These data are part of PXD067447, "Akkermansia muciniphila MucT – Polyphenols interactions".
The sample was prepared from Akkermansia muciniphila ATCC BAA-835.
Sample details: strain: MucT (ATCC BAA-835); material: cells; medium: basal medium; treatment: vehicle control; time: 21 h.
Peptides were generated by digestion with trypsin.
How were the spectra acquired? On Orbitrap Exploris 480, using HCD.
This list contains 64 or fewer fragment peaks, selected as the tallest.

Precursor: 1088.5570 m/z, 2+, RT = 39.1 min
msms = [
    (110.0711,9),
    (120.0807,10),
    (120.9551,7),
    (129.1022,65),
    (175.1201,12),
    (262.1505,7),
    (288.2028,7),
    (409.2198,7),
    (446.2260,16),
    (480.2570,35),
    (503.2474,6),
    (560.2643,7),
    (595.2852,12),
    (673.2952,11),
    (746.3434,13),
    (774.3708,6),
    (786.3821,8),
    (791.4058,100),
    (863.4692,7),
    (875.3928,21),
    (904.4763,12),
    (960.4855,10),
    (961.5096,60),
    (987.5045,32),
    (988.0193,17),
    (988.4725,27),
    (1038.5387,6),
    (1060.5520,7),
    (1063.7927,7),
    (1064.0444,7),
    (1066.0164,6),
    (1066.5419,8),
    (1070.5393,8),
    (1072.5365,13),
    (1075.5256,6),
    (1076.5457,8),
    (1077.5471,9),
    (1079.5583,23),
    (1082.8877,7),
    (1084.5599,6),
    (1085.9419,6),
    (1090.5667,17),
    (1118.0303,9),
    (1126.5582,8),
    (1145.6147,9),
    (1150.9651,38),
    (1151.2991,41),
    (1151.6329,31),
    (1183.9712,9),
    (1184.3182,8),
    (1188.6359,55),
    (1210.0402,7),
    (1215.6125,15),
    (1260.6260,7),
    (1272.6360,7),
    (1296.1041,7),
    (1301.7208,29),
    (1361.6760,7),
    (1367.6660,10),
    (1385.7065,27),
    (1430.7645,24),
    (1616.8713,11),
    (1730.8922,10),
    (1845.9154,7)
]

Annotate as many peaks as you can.
175.1201 → y(1)+ +R
262.1505 → y(2)+ +S
409.2198 → y(3)+ +F
480.2570 → y(4)+ +A
595.2852 → y(5)+ +D
791.4058 → y(7)+ +PV
961.5096 → y(9)+ +GL
1188.6359 → y(11)+ +VQ
1301.7208 → y(12)+ +I
1430.7645 → y(13)+ +E
1730.8922 → y(16)+ +GGW
1845.9154 → y(17)+ +D
987.5045 → y(18)++ +K
446.2260 → b(4)+
503.2474 → b(5)+ +G
560.2643 → b(6)+ +G
746.3434 → b(7)+ +W
875.3928 → b(8)+ +E
988.4725 → b(9)+ +I
1215.6125 → b(11)+ +VQ
1272.6360 → b(12)+ +G
1385.7065 → b(13)+ +L
774.3708 → y(7)-NH3+
1072.5365 → y(10)-NH3+
960.4855 → a(9)+
1079.5583 → prec-H2O++
120.0807 → F immonium

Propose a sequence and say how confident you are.
TTKDGGWEIVQGLPVDAFSR 99%

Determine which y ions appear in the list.
y1, y2, y3, y4, y5, y7, y9, y11, y12, y13, y16, y17 and y18.

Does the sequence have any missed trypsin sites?
Missed after K3; count 1.

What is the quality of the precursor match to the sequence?
Calculated m/z 1088.5553 implies an error of +1.6 ppm.

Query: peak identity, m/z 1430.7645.
Ion y(13)+ is the peak at m/z 1430.7645: the last 13 residues (EIVQGLPVDAFSR), charge 1+.